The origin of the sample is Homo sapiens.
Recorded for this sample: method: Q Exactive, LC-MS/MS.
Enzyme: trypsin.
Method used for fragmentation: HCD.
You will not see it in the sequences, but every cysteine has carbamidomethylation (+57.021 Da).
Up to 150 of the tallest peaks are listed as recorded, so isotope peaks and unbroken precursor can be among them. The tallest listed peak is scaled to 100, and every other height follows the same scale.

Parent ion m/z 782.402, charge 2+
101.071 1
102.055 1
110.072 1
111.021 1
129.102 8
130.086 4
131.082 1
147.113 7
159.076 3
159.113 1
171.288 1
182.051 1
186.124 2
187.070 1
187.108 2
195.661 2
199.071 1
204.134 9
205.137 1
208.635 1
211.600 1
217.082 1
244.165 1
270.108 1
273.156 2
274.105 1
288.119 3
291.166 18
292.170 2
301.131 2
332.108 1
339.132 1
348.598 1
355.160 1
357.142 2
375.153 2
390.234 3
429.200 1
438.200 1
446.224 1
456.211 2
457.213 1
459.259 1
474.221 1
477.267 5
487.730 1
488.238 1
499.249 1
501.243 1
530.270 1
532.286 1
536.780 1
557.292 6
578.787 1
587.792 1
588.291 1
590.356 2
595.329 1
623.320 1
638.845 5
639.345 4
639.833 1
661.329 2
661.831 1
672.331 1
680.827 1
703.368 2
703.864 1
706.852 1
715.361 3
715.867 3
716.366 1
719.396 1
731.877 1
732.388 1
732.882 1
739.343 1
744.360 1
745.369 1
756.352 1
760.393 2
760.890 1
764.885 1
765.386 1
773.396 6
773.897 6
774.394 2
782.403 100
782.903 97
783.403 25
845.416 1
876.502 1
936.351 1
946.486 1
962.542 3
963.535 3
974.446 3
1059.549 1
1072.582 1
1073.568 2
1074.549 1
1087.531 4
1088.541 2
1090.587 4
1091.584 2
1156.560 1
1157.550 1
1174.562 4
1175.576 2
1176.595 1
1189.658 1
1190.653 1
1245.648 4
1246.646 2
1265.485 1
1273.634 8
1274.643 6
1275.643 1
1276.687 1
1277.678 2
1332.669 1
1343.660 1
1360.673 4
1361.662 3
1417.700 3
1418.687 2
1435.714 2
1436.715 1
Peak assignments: y1 147.113, y2 204.134, y3 291.166, y4 390.234, y5 477.267, y6 590.356, y7 719.396, y9 962.542, y10 1090.587, y11 1189.658, y11^2 595.329, y12 1276.687, y12^2 638.845, y13^2 703.368, y14^2 731.877, b2 159.076, b3 288.119, b4 375.153, b5 474.221, b8 845.416, b9 974.446, b9^2 487.730, b10 1087.531, b11 1174.562, b11^2 587.792, b12 1273.634, b13 1360.673, b13^2 680.827, b14 1417.700, y1-H2O 129.102, y1-NH3 130.086, y2-H2O 186.124, y2-NH3 187.108, y3-H2O 273.156, y5-H2O 459.259, y10-H2O 1072.582, y10-NH3 1073.568, b3-H2O 270.108, b4-H2O 357.142, b5-H2O 456.211, b11-H2O 1156.560, b11-H2O^2 578.787, b13-NH3 1343.660, b13-NH3^2 672.331, a2 131.082, a5 446.224, a10 1059.549, a12 1245.648, a13 1332.669, p-H2O^2 773.396, p-NH3^2 773.897, p^2 782.403, GE internal 187.070, ES-H2O internal 199.071, ES internal 217.082, GES internal 274.105, QSRE internal 501.243, imm Q 101.071, imm E 102.055, y2 iso1 205.137, y3 iso1 292.170, b5-H2O iso1 457.213, b11^2 iso1 588.291, y12^2 iso1 639.345, y13^2 iso1 703.864, p-NH3^2 iso1 774.394, p^2 iso1 782.903, p^2 iso2 783.403, b10 iso1 1088.541, y10 iso1 1091.584, y11 iso1 1190.653, a12 iso1 1246.646, b12 iso1 1274.643, b12 iso2 1275.643
Best match: TGESVQSRELSVSGK
Confidence in the match: 99%
Other candidates: none close
Calculated monoisotopic mass: 1562.7900 Da
Cleavages seen: 13 of 14
Protein: F-box only protein 38 (FBXO38, Q6PIJ6)
Precursor neutral mass: 1562.789 Da
Residues the ladder does not order: S7-R8